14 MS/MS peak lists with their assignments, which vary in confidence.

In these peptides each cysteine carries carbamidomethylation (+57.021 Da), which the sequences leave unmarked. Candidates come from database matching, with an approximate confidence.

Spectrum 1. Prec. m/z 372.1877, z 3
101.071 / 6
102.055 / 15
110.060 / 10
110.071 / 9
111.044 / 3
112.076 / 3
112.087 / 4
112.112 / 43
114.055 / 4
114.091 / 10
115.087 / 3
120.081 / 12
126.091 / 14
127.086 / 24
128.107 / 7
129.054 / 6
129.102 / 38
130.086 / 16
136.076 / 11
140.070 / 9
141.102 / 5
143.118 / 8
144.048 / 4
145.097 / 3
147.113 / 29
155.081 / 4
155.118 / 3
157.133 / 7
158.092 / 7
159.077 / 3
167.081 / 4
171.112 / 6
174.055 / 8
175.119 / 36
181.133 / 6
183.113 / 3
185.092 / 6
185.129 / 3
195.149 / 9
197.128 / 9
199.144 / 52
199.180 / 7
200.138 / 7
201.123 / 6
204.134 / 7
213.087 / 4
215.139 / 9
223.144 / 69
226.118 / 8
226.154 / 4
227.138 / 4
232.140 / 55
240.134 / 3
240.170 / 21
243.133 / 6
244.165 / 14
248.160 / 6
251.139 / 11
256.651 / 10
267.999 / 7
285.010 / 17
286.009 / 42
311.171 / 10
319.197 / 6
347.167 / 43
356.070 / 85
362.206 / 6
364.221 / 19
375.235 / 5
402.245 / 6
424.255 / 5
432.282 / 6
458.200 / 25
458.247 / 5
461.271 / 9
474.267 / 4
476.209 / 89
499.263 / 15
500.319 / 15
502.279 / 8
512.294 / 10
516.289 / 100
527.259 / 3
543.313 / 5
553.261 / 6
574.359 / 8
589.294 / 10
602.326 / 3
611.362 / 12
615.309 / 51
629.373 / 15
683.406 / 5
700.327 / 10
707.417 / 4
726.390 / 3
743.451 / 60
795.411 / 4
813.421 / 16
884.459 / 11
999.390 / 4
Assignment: ETASDVHSLR
Estimated confidence: highly likely
Assigned peaks: {"102.055": "a1", "110.071": "imm H", "112.087": "imm R-NH3", "158.092": "y1-NH3", "175.119": "y1", "213.087": "b2-H2O", "256.651": "y4++", "375.235": "y3", "512.294": "y4", "611.362": "y5", "726.390": "y6", "795.411": "y7-H2O", "813.421": "y7", "884.459": "y8"}

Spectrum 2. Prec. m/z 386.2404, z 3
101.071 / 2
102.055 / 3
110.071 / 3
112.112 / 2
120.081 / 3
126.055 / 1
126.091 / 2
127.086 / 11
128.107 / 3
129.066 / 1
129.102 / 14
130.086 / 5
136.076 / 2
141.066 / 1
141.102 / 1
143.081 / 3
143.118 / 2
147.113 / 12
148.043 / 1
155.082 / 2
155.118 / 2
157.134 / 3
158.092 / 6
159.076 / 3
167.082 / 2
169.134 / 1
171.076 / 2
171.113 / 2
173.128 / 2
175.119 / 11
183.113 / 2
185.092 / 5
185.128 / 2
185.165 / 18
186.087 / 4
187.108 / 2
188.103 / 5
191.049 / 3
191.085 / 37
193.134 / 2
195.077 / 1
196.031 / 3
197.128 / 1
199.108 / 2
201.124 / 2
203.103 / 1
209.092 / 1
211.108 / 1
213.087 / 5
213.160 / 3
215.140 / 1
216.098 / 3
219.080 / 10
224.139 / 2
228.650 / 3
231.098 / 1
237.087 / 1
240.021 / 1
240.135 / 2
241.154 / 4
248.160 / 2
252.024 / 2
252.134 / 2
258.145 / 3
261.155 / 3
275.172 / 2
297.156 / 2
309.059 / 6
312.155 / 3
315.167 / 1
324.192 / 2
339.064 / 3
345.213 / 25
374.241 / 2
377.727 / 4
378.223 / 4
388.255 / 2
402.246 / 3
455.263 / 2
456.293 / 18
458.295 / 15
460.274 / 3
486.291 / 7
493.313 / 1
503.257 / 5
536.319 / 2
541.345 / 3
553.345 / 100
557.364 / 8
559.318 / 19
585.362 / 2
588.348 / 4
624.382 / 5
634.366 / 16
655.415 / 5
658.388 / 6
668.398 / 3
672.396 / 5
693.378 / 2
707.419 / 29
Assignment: not identified

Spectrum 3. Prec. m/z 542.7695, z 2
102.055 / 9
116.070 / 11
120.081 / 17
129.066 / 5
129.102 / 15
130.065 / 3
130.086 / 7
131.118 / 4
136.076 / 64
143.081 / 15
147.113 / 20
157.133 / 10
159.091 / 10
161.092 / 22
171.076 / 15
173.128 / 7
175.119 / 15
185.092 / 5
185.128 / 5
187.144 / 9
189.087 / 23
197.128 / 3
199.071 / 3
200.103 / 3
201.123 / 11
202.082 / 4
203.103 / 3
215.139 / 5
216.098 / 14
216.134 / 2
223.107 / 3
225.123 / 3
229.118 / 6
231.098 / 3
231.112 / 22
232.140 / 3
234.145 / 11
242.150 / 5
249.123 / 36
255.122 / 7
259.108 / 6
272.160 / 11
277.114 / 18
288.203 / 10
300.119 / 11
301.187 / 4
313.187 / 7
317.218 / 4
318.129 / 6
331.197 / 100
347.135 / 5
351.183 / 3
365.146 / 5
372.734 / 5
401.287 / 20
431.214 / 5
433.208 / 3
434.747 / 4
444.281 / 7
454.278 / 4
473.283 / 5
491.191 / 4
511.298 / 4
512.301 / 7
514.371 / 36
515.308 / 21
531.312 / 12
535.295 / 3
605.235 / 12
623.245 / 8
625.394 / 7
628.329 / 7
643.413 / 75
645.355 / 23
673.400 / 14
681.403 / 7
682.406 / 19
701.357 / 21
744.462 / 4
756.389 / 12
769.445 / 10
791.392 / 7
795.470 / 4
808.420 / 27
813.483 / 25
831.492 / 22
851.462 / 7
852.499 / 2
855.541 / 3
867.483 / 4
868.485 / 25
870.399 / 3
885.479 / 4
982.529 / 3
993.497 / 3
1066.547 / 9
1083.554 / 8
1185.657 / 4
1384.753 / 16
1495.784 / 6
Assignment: EFYNSIPSK
Estimated confidence: almost certain
Assigned peaks: {"102.055": "a1", "120.081": "imm F", "129.102": "y1-H2O", "130.086": "y1-NH3", "136.076": "imm Y", "147.113": "y1", "216.134": "y2-H2O", "234.145": "y2", "249.123": "a2", "259.108": "b2-H2O", "277.114": "b2", "313.187": "y3-H2O", "331.197": "y3", "347.135": "int. YNS-H2O", "365.146": "int. YNS", "444.281": "y4", "531.312": "y5", "623.245": "b5-H2O", "628.329": "y6-NH3", "645.355": "y6", "791.392": "y7-NH3", "808.420": "y7"}

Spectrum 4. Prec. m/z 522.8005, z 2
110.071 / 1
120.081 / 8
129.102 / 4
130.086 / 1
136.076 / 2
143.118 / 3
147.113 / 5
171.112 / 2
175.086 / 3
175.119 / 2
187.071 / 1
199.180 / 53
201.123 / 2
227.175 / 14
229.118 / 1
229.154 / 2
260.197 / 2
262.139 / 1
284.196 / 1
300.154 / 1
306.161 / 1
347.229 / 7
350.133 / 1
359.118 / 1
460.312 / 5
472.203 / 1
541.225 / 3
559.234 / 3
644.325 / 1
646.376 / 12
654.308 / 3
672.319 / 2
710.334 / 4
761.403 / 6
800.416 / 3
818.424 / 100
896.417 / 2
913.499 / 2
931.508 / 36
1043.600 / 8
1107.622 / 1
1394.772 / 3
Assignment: LEGDGLLSLK
Estimated confidence: highly likely
Assigned peaks: {"129.102": "y1-H2O", "130.086": "y1-NH3", "147.113": "y1", "260.197": "y2", "300.154": "b3", "347.229": "y3", "460.312": "y4", "472.203": "b5", "913.499": "y9-H2O", "931.508": "y9"}

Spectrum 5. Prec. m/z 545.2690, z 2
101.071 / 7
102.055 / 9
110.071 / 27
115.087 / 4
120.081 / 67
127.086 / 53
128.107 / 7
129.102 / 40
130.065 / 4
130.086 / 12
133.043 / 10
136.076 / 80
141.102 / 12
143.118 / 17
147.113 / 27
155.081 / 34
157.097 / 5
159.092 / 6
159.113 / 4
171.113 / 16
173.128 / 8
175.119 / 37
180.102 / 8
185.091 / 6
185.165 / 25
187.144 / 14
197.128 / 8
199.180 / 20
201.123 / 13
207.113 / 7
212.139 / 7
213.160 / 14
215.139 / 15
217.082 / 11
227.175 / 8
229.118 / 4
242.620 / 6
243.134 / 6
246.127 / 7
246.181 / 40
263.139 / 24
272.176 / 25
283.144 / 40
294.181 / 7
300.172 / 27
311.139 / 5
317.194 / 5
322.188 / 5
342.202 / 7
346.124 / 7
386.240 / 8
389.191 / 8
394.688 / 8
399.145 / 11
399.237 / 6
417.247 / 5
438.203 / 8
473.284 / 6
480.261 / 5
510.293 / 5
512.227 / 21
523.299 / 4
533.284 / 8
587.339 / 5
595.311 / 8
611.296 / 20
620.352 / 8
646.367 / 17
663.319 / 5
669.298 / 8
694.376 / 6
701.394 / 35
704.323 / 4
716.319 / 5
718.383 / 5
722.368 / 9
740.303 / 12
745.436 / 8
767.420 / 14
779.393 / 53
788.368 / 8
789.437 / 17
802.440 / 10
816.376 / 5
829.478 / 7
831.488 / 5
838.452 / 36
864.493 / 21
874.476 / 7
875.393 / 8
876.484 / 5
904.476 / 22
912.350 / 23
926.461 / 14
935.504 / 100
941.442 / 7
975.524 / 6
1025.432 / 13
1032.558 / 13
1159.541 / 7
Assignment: YFGPDYSLK
Estimated confidence: more likely than not
Assigned peaks: {"120.081": "imm F", "129.102": "y1-H2O", "130.086": "y1-NH3", "136.076": "imm Y", "147.113": "y1", "283.144": "a2", "311.139": "b2", "510.293": "y4", "722.368": "y6", "779.393": "y7", "926.461": "y8"}

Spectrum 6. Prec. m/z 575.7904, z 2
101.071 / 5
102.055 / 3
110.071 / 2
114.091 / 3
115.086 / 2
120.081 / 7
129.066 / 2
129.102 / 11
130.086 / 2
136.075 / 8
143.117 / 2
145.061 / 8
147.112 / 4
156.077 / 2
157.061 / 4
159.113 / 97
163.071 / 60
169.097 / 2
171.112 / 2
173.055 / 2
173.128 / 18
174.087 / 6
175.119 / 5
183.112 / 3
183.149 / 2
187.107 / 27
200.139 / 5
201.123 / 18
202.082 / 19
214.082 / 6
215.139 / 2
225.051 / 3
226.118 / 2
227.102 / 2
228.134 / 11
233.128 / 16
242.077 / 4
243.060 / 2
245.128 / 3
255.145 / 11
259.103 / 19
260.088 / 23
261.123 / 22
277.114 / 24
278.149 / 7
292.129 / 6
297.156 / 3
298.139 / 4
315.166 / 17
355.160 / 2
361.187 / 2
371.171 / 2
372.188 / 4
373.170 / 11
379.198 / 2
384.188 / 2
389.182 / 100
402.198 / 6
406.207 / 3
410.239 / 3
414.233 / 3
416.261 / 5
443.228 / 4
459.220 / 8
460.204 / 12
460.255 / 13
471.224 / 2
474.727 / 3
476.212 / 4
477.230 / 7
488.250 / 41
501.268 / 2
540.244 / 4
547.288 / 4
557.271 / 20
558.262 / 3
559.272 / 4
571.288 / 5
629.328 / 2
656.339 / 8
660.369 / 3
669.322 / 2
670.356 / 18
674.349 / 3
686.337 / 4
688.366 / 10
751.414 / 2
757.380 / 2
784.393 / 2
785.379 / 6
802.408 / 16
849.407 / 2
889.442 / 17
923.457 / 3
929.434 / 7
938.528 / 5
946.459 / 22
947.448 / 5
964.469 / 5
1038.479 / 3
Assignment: VAGSSVVDSSSR
Estimated confidence: more likely than not
Assigned peaks: {"143.117": "a2", "171.112": "b2", "175.119": "y1", "200.139": "a3", "228.134": "b3", "245.128": "y2-NH3", "297.156": "b4-H2O", "315.166": "b4", "384.188": "b5-H2O", "402.198": "b5", "501.268": "b6", "784.393": "b9-H2O"}

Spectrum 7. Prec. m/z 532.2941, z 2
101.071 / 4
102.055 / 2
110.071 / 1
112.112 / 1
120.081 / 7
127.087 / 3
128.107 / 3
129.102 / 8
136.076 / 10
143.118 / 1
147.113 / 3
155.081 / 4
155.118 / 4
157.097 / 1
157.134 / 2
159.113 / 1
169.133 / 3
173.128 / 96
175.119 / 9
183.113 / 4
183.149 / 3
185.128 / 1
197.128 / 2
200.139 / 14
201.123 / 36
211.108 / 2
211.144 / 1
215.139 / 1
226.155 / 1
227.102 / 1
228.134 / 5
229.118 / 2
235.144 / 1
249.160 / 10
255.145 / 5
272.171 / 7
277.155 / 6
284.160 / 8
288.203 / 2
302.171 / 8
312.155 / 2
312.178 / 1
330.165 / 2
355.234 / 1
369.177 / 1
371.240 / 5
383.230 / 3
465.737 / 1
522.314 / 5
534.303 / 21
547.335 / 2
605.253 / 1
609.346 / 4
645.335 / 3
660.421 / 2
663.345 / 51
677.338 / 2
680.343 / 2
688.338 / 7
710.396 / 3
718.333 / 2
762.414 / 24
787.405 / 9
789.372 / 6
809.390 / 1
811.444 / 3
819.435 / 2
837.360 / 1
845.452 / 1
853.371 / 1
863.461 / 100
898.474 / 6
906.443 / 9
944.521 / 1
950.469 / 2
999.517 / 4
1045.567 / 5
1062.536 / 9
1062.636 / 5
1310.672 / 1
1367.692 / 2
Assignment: no reliable match

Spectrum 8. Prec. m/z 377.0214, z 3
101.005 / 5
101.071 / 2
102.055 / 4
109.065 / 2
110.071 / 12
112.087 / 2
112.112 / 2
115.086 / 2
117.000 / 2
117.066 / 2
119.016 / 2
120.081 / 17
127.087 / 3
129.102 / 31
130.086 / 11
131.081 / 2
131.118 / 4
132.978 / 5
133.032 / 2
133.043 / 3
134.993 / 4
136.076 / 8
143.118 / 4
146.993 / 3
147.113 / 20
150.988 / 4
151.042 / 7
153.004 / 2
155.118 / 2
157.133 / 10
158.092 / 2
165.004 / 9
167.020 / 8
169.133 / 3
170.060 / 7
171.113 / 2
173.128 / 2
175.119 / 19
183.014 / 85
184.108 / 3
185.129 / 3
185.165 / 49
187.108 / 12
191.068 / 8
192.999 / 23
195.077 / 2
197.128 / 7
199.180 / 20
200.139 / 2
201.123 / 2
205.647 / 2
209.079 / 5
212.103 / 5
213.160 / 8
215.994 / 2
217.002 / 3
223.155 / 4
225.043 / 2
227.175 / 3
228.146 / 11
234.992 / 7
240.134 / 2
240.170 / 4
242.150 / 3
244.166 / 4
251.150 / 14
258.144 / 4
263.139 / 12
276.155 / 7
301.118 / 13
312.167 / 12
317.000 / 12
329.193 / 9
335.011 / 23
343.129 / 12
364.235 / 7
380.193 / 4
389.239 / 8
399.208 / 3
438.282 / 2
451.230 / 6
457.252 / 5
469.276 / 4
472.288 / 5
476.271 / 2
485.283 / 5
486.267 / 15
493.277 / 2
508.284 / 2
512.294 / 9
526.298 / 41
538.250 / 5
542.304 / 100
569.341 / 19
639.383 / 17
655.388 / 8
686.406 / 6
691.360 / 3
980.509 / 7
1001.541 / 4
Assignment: no reliable match

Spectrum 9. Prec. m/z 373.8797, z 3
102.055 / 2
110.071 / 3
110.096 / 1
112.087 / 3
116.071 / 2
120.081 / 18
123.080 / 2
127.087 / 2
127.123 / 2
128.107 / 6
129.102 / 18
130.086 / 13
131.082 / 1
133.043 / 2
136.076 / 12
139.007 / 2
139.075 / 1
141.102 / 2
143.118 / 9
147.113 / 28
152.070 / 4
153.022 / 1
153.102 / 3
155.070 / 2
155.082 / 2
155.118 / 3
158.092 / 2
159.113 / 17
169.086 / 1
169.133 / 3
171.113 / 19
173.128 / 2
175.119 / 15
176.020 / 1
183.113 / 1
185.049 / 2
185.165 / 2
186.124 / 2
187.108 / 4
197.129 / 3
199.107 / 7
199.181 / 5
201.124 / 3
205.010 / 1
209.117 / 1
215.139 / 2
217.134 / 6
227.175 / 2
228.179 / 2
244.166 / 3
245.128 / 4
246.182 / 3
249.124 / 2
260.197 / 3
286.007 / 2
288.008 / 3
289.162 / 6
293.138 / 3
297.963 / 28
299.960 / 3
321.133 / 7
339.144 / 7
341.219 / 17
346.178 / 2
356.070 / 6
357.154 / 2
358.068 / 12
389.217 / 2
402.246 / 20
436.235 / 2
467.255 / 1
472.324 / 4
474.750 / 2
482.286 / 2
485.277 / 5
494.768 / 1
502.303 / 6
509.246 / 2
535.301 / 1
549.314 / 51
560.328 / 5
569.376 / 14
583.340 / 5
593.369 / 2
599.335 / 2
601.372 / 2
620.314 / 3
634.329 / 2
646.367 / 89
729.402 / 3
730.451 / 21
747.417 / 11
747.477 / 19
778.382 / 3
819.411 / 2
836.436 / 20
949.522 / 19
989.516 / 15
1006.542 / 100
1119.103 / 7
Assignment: no confident match

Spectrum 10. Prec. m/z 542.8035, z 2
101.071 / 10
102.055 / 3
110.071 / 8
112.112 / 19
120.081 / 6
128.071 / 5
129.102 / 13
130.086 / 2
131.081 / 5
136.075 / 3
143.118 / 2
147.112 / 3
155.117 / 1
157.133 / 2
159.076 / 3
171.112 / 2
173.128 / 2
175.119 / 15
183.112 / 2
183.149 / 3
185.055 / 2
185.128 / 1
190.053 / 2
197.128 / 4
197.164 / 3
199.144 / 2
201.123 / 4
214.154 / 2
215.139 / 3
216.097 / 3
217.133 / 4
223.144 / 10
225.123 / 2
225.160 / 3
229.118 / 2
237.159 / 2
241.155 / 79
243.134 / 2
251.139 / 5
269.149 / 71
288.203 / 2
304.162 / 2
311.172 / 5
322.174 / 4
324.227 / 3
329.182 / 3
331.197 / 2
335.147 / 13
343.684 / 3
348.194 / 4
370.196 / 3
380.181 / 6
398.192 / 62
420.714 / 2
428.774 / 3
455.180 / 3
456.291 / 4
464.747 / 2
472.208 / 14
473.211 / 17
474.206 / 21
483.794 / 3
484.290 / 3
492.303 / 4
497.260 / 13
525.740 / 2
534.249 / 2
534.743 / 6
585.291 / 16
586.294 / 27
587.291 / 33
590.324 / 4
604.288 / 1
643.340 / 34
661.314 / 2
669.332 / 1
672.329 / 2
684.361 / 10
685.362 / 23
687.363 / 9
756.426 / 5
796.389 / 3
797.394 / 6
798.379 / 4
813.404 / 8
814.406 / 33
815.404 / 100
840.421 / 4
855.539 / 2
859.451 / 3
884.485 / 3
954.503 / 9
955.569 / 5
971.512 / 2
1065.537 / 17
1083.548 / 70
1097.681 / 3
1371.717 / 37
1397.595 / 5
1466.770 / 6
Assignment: LSQLPLEER
Estimated confidence: more likely than not
Assigned peaks: {"101.071": "imm Q", "102.055": "imm E", "173.128": "a2", "175.119": "y1", "183.112": "b2-H2O", "201.123": "b2", "304.162": "y2", "311.172": "b3-H2O", "322.174": "y5++", "329.182": "b3", "643.340": "y5", "756.426": "y6", "884.485": "y7", "971.512": "y8"}

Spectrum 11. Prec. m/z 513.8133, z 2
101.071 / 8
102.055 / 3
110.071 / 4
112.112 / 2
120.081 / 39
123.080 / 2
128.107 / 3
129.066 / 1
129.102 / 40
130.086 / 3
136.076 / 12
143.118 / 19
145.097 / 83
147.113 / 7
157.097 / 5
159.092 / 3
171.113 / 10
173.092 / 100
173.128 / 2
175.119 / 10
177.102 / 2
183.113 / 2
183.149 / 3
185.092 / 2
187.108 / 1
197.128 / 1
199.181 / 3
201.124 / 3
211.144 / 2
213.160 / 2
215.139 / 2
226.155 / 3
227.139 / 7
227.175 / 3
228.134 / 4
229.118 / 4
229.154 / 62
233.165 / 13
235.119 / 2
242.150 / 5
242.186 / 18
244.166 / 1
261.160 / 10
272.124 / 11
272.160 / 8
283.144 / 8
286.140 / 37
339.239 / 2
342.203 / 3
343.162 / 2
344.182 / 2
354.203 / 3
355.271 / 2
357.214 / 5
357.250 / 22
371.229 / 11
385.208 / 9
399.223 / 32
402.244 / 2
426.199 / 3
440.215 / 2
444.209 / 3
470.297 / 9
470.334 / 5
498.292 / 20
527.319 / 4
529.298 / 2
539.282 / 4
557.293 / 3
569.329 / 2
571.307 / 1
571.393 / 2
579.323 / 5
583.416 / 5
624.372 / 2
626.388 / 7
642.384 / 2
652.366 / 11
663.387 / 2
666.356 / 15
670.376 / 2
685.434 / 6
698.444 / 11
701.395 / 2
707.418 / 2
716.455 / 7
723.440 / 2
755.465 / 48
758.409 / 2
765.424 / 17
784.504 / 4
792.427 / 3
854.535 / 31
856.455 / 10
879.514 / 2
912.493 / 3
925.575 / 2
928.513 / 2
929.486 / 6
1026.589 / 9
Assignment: NLSELLLPK
Estimated confidence: highly likely
Assigned peaks: {"102.055": "imm E", "129.102": "y1-H2O", "130.086": "y1-NH3", "147.113": "y1", "226.155": "y2-H2O", "227.139": "y2-NH3", "228.134": "b2", "244.166": "y2", "339.239": "y3-H2O", "357.250": "y3", "426.199": "b4-H2O", "444.209": "b4", "470.334": "y4", "529.298": "a5", "539.282": "b5-H2O", "557.293": "b5", "583.416": "y5", "642.384": "a6", "652.366": "b6-H2O", "670.376": "b6"}

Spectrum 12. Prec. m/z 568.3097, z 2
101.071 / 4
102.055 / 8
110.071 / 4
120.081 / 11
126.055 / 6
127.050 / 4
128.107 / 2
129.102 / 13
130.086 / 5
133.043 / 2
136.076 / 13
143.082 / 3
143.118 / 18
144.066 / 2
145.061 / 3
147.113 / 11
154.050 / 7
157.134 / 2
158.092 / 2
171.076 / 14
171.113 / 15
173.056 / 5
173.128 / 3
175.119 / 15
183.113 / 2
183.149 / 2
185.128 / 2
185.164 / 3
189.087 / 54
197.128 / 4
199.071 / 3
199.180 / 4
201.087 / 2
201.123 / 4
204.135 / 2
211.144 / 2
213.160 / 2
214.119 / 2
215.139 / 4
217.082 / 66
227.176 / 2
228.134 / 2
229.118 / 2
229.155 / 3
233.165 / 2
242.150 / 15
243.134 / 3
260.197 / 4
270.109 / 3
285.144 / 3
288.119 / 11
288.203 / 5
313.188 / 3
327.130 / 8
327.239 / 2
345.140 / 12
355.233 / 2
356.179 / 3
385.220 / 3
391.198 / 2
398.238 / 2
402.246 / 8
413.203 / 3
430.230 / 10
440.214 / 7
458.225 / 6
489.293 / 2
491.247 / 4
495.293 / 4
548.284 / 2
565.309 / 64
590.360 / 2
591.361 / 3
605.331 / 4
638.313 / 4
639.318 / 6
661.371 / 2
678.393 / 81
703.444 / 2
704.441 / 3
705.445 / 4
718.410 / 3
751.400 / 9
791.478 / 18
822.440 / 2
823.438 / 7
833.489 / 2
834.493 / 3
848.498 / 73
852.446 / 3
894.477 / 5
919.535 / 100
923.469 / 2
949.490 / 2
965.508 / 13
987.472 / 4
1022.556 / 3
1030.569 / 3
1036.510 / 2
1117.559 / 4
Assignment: unidentified

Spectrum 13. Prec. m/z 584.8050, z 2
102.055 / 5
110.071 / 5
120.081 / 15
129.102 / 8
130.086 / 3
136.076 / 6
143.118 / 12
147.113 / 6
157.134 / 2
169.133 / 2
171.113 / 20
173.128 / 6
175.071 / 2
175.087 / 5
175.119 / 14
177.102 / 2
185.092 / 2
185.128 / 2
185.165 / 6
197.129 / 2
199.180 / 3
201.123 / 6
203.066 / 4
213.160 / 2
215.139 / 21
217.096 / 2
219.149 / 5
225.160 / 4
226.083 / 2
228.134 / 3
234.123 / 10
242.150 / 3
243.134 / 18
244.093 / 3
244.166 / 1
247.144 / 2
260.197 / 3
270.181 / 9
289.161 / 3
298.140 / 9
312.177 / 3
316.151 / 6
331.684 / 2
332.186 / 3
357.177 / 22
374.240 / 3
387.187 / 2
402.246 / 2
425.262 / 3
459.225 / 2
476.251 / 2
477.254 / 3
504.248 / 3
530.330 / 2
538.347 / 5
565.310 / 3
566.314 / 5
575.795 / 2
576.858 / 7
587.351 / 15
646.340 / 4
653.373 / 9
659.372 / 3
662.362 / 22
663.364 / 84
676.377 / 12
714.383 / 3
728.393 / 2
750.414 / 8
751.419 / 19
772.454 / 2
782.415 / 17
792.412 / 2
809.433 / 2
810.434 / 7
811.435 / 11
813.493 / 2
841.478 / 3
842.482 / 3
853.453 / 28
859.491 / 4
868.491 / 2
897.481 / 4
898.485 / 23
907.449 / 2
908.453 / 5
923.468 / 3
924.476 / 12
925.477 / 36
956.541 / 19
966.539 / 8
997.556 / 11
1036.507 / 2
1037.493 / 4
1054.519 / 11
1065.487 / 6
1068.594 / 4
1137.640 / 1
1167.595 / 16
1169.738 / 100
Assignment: none found

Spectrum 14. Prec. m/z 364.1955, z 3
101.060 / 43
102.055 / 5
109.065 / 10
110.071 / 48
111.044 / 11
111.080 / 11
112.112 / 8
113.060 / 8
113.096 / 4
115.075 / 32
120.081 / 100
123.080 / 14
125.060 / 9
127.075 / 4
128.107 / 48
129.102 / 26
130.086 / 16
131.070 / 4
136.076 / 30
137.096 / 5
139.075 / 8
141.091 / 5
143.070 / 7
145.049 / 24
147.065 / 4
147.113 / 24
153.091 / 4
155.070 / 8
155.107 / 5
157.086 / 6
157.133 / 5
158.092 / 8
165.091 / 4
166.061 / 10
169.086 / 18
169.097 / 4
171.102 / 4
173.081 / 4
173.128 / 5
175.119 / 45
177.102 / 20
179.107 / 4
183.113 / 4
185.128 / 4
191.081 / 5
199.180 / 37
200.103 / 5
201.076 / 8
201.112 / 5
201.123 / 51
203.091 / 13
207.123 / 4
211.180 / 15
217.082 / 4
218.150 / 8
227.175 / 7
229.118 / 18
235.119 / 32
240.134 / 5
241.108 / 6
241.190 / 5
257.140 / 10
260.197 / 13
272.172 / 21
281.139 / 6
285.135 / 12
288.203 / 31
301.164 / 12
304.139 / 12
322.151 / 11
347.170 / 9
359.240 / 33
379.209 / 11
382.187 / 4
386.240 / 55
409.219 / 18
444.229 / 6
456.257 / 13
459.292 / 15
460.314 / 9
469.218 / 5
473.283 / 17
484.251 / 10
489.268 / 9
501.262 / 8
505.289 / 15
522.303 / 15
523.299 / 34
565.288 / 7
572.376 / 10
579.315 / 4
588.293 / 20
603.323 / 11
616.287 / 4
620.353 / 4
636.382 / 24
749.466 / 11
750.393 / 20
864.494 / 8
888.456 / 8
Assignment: none found

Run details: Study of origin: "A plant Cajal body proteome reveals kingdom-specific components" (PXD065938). This one is from Nicotiana benthamiana. The protein sample was treated with trypsin for digestion. Note that fragments of known charge are reported as if singly charged.